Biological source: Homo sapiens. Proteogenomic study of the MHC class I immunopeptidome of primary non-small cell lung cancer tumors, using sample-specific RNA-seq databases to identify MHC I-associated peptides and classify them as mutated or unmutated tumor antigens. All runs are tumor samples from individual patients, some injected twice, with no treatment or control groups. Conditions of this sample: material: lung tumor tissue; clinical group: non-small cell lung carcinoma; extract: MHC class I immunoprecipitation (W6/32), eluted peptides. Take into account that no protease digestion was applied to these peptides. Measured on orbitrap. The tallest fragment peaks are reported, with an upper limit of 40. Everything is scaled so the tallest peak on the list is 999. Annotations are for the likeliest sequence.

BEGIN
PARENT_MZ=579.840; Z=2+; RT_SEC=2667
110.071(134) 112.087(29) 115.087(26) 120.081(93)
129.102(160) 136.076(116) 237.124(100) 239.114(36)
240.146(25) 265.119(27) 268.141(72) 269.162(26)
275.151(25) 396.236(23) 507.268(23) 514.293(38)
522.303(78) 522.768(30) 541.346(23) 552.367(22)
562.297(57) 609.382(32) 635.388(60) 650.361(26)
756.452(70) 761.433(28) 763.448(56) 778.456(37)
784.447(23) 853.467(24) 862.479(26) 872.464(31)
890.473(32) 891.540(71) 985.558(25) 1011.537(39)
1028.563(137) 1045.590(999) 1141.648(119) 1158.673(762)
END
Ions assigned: 522.303 = y4; 635.388 = y5; 763.448 = y6; 891.540 = y7; 268.141 = b2; 396.236 = b3; 784.447 = b6; 514.293 = b8^2+; 507.268 = b4-NH3; 853.467 = b7-H2O; 240.146 = a2; 756.452 = a6; 1158.673 = precursor; 112.087 = R-NH3 immonium; 120.081 = F immonium
Assignment: [Gln->pyro-Glu]-QRKQIFSRL
P(correct): 0.99
Molecular formula: C52H87N17O13 | Matched intensity: 38% | Protein: Exosome complex component RRP40 (EXOSC3, Q9NQT5) | Protein's organism: Homo sapiens | Measured neutral mass: 1157.665 Da | Residues whose order the peaks leave open: Q1-R2, S7-R8